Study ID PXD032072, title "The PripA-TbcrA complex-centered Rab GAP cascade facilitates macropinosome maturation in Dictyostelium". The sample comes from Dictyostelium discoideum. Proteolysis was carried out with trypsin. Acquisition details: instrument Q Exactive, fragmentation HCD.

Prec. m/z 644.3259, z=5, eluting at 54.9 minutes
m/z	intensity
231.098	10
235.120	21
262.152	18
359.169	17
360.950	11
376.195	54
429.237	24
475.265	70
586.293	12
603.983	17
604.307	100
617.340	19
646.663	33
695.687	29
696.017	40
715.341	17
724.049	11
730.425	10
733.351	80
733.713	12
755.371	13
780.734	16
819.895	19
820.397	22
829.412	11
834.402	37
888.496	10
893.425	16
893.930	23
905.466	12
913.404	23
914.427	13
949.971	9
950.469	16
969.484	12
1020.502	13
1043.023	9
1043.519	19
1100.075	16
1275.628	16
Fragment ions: y2 (262.15), y3 (376.20), y4 (475.27), y5 (604.31), y6 (733.35), y7 (834.40), b3 (429.24), b16^2 (969.48), b16^3 (646.66), b17^2 (1043.02), b17^3 (695.69), y3-17 (359.17), y5-18 (586.29), y6-18 (715.34), int. ET (231.10), int. PH (235.12), b17^3 13C (696.02), b17^2 13C (1043.52)
Suggested sequence: IK[Carboxymethyl]ELESSRPVETFPHEFLWTEEVNSR (prob. 35%)
Precursor neutral mass: 3216.593 Da